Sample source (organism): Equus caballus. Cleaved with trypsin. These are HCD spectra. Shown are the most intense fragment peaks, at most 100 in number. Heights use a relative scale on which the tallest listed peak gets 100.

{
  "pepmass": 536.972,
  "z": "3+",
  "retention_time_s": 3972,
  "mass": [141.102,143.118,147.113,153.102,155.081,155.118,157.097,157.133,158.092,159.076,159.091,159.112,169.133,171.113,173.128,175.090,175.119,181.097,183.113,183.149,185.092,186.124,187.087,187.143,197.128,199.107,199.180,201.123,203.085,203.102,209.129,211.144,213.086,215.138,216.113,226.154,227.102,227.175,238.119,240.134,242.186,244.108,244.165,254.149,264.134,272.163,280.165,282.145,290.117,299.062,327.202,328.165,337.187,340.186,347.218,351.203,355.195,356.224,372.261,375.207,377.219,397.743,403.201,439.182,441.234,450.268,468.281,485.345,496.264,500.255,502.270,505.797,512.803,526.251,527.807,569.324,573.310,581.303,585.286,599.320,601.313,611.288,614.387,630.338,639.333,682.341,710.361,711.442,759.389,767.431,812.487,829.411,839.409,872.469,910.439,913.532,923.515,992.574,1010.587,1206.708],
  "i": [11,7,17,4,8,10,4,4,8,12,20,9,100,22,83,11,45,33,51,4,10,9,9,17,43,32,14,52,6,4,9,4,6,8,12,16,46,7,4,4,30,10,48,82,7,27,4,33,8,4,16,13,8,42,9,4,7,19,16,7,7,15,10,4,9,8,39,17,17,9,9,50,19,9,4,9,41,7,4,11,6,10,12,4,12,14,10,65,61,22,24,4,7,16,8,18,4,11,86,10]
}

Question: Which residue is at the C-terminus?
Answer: Lysine, symbol K.

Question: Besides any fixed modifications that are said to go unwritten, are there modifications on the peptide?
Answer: No, none to report.

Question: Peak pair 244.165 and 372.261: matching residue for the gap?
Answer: The separation is 128.096, consistent with lysine (K) at residue mass 128.095.

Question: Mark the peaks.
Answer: 147.11 is y_1 | 244.17 is y_2 | 372.26 is y_3 | 485.35 is y_4 | 614.39 is y_5 | 711.44 is y_6 | 356.22 is y_6^2 | 812.49 is y_7 | 913.53 is y_8 | 1010.59 is y_9 | 505.80 is y_9^2 | 1206.71 is y_11 | 201.12 is b_2 | 272.16 is b_3 | 403.20 is b_4 | 500.26 is b_5 | 599.32 is b_6 | 226.15 is y_2-18 | 347.22 is y_6-18^2 | 397.74 is y_7-18^2 | 992.57 is y_9-18 | 183.11 is b_2-18 | 254.15 is b_3-18 | 173.13 is a_2 | 375.21 is a_4 | 159.08 is int(SA) | 169.13 is int(PV-28) | 171.11 is int(PT-28) | 175.09 is int(AM-28) | 181.10 is int(PT-18) | 185.09 is int(TT-18) | 197.13 is int(PV) | 199.11 is int(PT) | 203.09 is int(AM) | 203.10 is int(TT) | 227.10 is int(PE) | 242.19 is int(LK) | 290.12 is int(SAM) | 340.19 is int(PEL) | 441.23 is int(TPEL) | 468.28 is int(PELK) | 526.25 is int(PTTPE) | 639.33 is int(PTTPEL)

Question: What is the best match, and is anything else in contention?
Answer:
#1 LSAMPVPTTPELKPK	secure, 99%

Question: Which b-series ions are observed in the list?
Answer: b2, b3, b4, b5 and b6.

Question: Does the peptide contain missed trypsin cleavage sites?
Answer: The peptide contains none.

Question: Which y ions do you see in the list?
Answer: y1, y2, y3, y4, y5, y6, y7, y8, y9 and y11.

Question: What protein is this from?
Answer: High mobility group nucleosome binding domain 5 (A0A3Q2I1J3), residues 23 to 37; it is shared, with other genes numbering 1.